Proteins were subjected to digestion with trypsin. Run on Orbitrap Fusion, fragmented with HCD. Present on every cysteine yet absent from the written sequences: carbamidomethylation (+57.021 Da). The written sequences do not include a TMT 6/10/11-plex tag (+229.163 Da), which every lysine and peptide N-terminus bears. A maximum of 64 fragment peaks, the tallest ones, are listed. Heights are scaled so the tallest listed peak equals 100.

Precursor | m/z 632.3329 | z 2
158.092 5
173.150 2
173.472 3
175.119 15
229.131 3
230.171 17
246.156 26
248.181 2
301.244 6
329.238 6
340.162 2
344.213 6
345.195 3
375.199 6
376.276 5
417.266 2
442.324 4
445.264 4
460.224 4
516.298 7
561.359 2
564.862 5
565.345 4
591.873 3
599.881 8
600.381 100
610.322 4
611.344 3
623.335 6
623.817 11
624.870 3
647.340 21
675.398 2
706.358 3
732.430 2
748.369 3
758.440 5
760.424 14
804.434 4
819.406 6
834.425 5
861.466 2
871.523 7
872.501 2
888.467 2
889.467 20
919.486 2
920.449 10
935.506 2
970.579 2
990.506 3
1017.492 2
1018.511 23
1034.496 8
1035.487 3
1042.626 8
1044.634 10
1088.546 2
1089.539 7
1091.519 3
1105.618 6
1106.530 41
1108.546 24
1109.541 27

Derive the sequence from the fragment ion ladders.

The 2+ precursor ion, m/z 632.3329, has neutral mass 1262.651 Da.

y ions: C-terminus first, starting mass water plus a proton (19.018):
y1 175.119: +156.101 = R
y2 246.156: +71.037 = A
y3 375.199: +129.043 = E
y? 748.369: +373.170 = a stretch that the mass alone does not identify
y? 819.406: +71.037 = A
y? 920.449: +101.043 = T
Spacing between the final y ion and MH+: 343.21 = N with the terminal +229.16

Stepping through the b ions from the N-terminus, beginning from a proton (1.007):
b1 344.213: +343.206 = N with the terminal +229.16
b2 445.264: +101.051 = T
b3 516.298: +71.034 = A
b4 647.340: +131.042 = M
b5 760.424: +113.084 = L/I
b6 889.467: +129.043 = E
b7 1018.511: +129.044 = E
b8 1089.539: +71.028 = A
What remains between the final b ion and the whole peptide (MH+, less water)? 156.11 = R

Spectrum assigned to NTAMIEEAR (calc. 1262.649 Da). The steps do not tell L from I, so the letters chosen there are not shown by the ladders.

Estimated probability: 99%
What each peak is:
y2 246.156
b7 1018.511
b4 647.340
b6 889.467
whole tag 230.171
y1 175.119
b5 760.424
p-NH3++ 623.817
y8 920.449
b8 1089.539
b3 516.298
y3 375.199
y7 819.406
b1 344.213
y1-NH3 158.092
b2 445.264
y2-NH3 229.131
y6 748.369
a5 732.430
a6 861.466
a2 417.266